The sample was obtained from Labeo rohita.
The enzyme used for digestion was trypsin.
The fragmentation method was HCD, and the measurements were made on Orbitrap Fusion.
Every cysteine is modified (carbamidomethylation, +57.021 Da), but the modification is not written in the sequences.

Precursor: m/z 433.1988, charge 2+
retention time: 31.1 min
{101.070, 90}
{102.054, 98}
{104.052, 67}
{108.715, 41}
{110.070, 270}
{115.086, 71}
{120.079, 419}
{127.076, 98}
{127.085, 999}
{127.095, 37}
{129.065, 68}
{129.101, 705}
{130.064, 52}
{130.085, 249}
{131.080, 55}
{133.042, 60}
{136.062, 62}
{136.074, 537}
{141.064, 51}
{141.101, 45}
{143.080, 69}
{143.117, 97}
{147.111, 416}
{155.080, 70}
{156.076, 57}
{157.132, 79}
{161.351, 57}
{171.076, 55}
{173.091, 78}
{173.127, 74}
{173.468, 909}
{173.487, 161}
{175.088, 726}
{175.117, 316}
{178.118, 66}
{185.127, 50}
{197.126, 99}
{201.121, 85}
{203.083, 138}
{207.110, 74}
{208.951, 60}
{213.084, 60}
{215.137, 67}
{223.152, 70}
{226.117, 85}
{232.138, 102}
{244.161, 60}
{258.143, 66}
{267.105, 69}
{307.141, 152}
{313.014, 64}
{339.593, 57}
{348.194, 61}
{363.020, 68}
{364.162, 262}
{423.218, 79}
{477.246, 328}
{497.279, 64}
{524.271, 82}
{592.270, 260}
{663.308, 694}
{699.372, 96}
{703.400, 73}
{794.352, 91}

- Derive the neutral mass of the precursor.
  Using (m/z − 1.00728) × 2, the mass is 864.383 Da.

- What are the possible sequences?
  AMADLGCK
P(correct): 99%

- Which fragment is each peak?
  104.052 -> imm(M) | 129.101 -> y1-H2O | 130.085 -> y1-NH3 | 133.042 -> imm(C(cam)) | 147.111 -> y1 | 175.088 -> a2 | 203.083 -> b2 | 307.141 -> y2 | 364.162 -> y3 | 477.246 -> y4 | 592.270 -> y5 | 663.308 -> y6 | 794.352 -> y7

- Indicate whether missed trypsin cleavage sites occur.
  Zero missed sites.

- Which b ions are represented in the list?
  b2.